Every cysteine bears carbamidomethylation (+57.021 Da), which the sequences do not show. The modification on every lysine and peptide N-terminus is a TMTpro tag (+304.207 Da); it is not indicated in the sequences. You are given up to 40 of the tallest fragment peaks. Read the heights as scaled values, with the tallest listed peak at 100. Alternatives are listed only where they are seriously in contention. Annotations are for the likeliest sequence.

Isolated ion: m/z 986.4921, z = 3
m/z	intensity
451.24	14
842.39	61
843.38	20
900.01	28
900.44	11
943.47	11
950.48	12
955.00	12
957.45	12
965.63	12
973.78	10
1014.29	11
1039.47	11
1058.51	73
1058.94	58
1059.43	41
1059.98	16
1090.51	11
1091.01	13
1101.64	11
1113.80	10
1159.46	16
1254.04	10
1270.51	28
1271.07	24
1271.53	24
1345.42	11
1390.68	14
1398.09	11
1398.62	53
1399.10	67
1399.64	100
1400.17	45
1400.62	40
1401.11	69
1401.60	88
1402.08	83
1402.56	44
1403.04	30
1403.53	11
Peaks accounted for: y1 = 451.24, y4 = 842.39, y4+i = 843.38, b13^2 = 900.01, b6 = 950.48, y5 = 957.45, b14^2 = 965.63, b16^2 = 1058.51, y16^2 = 1091.01, y7 = 1159.46, b19^2 = 1254.04, y19^2 = 1271.07, y9 = 1345.42
Rank 1: LCTVATLRETYGEMADCCAK
P(correct): 90%
Lower-ranked matches: -
Precursor error: +4.5 ppm
Cleavages seen: 9 of 19
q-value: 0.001
Precursor neutral mass: 2956.454 Da
Residues whose order the peaks leave open: C2-V4, A5-T6, L7-Y11, G12-E13, C17-A19

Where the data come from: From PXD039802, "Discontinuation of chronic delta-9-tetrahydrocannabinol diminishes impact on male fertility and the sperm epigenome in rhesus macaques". The sample comes from Macaca mulatta. The sample: run type: fraction series; material: seminal fluid; mixed conditions: pre-THC, moderate THC, heavy THC and post-discontinuation samples plus pooled reference. The protease used was trypsin. Data acquired on Orbitrap Fusion. Fragments were measured at unit resolution, so match them within 0.5 m/z.